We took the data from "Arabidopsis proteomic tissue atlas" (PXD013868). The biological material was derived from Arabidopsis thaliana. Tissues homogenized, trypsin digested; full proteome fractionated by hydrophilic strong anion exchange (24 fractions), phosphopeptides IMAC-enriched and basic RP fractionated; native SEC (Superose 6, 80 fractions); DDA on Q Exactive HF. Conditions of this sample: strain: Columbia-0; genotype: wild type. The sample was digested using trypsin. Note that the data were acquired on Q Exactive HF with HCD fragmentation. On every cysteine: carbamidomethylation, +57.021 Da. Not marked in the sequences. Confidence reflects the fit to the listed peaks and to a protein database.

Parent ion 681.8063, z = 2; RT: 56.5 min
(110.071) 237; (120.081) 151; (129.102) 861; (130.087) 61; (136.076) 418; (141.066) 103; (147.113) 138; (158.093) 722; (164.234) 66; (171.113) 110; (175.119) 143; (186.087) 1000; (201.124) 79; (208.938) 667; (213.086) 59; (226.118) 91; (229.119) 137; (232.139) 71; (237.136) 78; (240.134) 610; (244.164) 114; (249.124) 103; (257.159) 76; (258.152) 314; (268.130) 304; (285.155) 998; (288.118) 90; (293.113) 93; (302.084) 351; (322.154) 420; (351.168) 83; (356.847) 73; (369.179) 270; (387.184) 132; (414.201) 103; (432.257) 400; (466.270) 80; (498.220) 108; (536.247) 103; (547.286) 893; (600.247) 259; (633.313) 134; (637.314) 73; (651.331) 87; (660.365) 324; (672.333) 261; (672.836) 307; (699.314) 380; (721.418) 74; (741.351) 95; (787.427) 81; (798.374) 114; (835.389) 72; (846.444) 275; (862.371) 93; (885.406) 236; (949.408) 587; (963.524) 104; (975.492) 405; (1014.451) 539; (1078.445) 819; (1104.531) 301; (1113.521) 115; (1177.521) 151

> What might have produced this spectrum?
- NAVESYVYDM[Oxidation]R 99%

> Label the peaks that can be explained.
y1 = 175.12 | y2 = 322.15 | y4 = 600.25 | y5 = 699.31 | y6 = 862.37 | y7 = 949.41 | y8 = 1078.45 | y9 = 1177.52 | b2 = 186.09 | b3 = 285.16 | b4 = 414.20 | y4-CH4SO = 536.25 | y6-CH4SO = 798.37 | y7-CH4SO = 885.41 | y8-CH4SO = 1014.45 | y9-CH4SO = 1113.52 | b3-NH3 = 268.13 | a2 = 158.09 | a3 = 257.16 | Imm-Y = 136.08

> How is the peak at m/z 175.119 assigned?
At m/z 175.119 the ion is y1, which denotes the last residue (R), charge 1+.

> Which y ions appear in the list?
y1, y2, y4, y5, y6, y7, y8 and y9.